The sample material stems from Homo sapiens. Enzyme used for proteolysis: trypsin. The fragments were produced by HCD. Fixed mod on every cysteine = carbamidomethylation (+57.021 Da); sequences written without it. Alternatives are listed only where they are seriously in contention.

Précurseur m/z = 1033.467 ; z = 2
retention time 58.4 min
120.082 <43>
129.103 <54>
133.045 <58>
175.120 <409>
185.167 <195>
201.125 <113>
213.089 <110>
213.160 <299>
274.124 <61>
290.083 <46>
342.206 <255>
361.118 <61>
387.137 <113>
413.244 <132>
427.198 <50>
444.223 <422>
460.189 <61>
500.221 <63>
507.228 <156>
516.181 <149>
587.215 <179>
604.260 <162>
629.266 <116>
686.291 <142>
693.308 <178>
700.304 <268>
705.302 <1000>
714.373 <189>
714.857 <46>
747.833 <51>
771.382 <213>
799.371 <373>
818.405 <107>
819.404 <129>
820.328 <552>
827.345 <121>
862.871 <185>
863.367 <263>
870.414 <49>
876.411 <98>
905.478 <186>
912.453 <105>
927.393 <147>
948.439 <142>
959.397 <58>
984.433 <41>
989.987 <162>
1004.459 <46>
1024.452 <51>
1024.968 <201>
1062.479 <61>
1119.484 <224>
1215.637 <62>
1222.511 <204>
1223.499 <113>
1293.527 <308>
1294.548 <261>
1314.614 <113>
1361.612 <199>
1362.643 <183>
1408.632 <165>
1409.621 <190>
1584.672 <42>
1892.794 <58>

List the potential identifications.
1. VLEACSIACNKN[Deamidated]TCPGDR | very strong, 99%

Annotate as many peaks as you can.
133.05 (imm. C(cam)), 175.12 (y(1)), 185.17 (a(2)), 201.13 (int(SI)), 213.16 (b(2)), 342.21 (b(3)), 361.12 (int(EAC)), 413.24 (b(4)), 427.20 (y(4)-17), 444.22 (y(4)), 587.22 (y(5)-17), 604.26 (y(5)), 705.30 (y(6)), 820.33 (y(7)), 827.35 (y(14)^2), 862.87 (y(15)^2), 863.37 (y(15)^2 isotope), 927.39 (y(16)^2), 948.44 (y(8)), 1004.46 (b(9)), 1024.45 (precursor-18^2), 1024.97 (precursor-17^2), 1062.48 (y(9)), 1222.51 (y(10)), 1293.53 (y(11)), 1361.61 (b(12))

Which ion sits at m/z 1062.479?
That peak, m/z 1062.479, is y(9): the last 9 residues (NKNTCPGDR), charge 1+.

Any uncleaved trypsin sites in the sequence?
1 in total, after K11.

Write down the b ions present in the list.
b2, b3, b4, b9 and b12.